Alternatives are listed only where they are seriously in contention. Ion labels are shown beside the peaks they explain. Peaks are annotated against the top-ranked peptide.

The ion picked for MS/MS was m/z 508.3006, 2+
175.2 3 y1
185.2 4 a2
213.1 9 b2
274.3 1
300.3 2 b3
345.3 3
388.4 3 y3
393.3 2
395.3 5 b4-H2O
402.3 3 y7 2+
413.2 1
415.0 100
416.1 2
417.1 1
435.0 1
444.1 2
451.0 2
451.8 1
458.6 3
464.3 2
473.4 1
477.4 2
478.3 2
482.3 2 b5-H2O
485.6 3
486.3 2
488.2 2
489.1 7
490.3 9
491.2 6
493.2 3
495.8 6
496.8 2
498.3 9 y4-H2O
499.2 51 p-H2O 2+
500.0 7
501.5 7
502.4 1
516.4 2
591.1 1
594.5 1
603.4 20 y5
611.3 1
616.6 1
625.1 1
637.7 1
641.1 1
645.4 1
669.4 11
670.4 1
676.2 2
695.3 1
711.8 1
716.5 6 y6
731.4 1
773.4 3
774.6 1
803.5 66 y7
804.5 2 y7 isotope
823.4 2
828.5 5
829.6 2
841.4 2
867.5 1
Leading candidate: IVSISQNVR
Match confidence: 99%
Mods: none | Chemical formula: C43H78N14O14 | Mass error: +4.4 ppm | Backbone bonds with an ion: 5 of 8 | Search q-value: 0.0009

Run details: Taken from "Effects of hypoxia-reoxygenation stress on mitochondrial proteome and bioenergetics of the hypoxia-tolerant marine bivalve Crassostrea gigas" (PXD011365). Taxon: Magallana gigas. The digestion used trypsin. Fragment ions were generated by CID. Fragments were measured at unit resolution, so match them within 0.5 m/z.